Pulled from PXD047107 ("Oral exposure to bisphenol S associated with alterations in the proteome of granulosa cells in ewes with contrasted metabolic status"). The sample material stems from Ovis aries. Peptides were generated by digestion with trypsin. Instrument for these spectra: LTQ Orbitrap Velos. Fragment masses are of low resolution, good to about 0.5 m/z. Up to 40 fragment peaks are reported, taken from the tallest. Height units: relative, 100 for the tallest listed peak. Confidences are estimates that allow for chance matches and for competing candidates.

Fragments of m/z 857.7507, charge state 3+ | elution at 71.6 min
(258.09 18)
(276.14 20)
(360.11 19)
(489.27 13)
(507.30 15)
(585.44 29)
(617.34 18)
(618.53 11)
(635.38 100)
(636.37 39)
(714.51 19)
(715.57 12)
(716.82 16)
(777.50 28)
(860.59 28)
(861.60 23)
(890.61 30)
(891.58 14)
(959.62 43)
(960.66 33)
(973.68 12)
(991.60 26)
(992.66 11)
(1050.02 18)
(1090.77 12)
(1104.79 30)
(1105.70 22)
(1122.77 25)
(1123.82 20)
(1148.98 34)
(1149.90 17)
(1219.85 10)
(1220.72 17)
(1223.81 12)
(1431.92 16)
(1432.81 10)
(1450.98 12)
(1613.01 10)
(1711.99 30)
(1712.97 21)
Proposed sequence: RPC(pam)FSDLTLDETYVPKPFDEK 0.65 or none of these 0.35
Observed mass: 2570.230 Da
Fragment ions: y5+ = 635.38 | y7+ +PK = 860.59 | y8+ +V = 959.62 | y9+ +Y = 1122.77 | y10+ +T = 1223.81 | b6+ = 777.50 | b7+ +L = 890.61 | b8+ +T = 991.60 | b9+ +L = 1104.79 | b10+ +D = 1219.85 | b13+ +ETY = 1613.01 | b14+ +V = 1711.99 | b19++ = 1148.98 | y5-H2O+ = 617.34 | b8-H2O+ = 973.68 | b12-H2O++ or b12-NH3++ = 716.82 | y5+ 13C = 636.37 | b7+ 13C = 891.58 | y8+ 13C = 960.66 | b8+ 13C = 992.66 | y9+ 13C = 1123.82 | b14+ 13C = 1712.97